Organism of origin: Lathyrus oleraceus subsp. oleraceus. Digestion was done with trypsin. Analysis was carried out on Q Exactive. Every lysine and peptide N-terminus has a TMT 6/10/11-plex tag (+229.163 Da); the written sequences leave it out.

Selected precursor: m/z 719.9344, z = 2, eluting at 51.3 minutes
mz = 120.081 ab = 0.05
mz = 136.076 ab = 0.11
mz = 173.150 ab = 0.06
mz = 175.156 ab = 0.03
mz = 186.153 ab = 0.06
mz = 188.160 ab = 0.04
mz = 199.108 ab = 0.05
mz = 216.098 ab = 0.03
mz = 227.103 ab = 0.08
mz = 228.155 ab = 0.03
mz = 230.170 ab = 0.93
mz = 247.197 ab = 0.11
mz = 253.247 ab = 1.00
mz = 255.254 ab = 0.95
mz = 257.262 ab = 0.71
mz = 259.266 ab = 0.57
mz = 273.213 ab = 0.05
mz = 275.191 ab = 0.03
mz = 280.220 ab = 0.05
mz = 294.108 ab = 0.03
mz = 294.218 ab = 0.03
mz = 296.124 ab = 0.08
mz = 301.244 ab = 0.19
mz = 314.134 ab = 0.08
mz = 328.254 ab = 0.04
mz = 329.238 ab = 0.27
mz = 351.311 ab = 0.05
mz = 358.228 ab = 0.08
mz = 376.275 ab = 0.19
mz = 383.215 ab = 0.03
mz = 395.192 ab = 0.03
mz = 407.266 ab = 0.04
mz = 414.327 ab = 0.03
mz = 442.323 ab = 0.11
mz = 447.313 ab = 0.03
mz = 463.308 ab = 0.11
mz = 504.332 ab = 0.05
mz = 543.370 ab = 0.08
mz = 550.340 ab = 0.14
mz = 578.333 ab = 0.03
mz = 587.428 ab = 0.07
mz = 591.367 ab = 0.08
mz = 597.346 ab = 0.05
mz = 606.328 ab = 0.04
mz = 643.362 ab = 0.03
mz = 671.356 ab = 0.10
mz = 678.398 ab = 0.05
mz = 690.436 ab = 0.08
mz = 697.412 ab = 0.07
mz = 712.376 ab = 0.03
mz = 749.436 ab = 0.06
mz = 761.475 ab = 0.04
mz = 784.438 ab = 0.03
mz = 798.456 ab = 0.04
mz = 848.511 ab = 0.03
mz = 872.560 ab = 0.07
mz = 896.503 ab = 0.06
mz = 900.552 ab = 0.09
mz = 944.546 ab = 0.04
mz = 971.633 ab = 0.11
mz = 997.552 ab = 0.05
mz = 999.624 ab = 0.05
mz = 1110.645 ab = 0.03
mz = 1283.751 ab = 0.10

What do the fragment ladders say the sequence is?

The 2+ precursor at m/z 719.9344 corresponds to a neutral mass of 1437.854 Da.

Series: y; read from: C-terminus; start: water plus a proton (19.018):
y1 376.275: +357.257 = K(+229.16)
y2 447.313: +71.038 = A
y3 504.332: +57.019 = G
y4 591.367: +87.035 = S
y5 678.398: +87.031 = S
y6 749.436: +71.038 = A
y7 896.503: +147.067 = F
y8 997.552: +101.049 = T
y9 1110.645: +113.093 = L/I
Remaining mass between the last y ion and MH+: 328.22 = V with the terminal +229.16

We read the b series from the N-terminus, starting from a proton (1.007):
b1 329.238: +328.231 = V with the terminal +229.16
b2 442.323: +113.085 = L/I
b3 543.370: +101.047 = T
b4 690.436: +147.066 = F
b5 761.475: +71.039 = A
b6 848.511: +87.036 = S

The peptide comes out as VITFASSGAK, calculated mass 1437.860 Da. Telling L from I takes more than these masses.

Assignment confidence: probable
Fragment annotation: 376.28: y1 | 447.31: y2 | 504.33: y3 | 591.37: y4 | 678.40: y5 | 749.44: y6 | 896.50: y7 | 997.55: y8 | 1110.65: y9 | 329.24: b1 | 442.32: b2 | 543.37: b3 | 690.44: b4 | 761.48: b5 | 848.51: b6 | 301.24: a1 | 414.33: a2 | 120.08: immonium F | 230.17: whole tag